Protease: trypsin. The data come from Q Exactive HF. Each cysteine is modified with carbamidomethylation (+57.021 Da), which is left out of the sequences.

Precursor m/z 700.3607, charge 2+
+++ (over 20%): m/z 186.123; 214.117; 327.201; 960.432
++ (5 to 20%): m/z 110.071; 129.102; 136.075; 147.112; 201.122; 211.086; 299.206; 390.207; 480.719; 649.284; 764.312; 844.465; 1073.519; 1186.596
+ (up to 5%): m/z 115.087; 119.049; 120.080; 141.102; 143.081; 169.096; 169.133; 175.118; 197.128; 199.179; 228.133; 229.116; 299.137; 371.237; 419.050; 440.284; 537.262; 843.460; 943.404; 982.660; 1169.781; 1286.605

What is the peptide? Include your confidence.
NVLLPVDGSDQSR (confident)

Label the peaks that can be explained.
- int(PV-CO), 169.133
- y1, 175.118
- a2, 186.123
- int(PV), 197.128
- b2, 214.117
- a3, 299.206
- b3, 327.201
- y3, 390.207
- b4, 440.284
- y9²⁺, 480.719
- y10²⁺, 537.262
- y6, 649.284
- y7, 764.312
- y9-NH3, 943.404
- y9, 960.432
- y10, 1073.519
- y11, 1186.596

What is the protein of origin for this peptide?
Uncharacterized protein LOC116300486 (LOC116300486, A0A6P8IAN3, Actinia tenebrosa), residues 7 to 19.

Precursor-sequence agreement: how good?
The deviation from the calculated m/z of 700.3624 is -2.5 ppm.